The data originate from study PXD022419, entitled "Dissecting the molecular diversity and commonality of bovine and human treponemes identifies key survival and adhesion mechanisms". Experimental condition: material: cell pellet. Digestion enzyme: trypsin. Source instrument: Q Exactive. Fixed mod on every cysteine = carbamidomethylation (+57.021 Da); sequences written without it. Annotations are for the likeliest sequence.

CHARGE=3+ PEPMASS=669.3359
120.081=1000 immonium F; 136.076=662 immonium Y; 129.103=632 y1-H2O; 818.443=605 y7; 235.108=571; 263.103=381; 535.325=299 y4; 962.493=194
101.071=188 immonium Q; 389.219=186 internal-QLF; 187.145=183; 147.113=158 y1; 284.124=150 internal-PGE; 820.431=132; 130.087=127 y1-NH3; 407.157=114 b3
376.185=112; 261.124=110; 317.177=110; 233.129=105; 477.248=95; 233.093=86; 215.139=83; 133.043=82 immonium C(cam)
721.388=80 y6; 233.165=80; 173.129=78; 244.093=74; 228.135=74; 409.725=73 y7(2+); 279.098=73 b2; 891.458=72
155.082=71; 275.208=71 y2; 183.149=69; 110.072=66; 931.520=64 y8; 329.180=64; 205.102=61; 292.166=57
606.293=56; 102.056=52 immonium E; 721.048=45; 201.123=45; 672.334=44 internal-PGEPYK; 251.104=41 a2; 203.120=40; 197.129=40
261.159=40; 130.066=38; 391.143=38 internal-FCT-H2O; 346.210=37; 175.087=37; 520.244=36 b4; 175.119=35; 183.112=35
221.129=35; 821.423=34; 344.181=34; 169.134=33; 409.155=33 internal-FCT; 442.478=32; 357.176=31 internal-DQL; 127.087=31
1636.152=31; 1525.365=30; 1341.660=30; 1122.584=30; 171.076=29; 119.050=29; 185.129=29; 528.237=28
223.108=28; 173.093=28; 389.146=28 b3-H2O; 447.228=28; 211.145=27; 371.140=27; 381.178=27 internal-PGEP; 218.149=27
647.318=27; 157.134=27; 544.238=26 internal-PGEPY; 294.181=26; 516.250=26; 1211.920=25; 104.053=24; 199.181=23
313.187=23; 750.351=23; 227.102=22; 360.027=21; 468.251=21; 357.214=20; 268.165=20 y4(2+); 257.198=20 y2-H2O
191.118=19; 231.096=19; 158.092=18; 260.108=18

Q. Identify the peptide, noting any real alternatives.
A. YDQLFCTFLPGEPYKK (high)

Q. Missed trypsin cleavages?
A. Uncut after K15; total 1.

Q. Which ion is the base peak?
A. m/z 120.081 is labelled immonium F, which refers to the immonium ion of phenylalanine.

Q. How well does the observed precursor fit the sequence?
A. The error is +10.1 ppm, given a calculated m/z of 669.3291.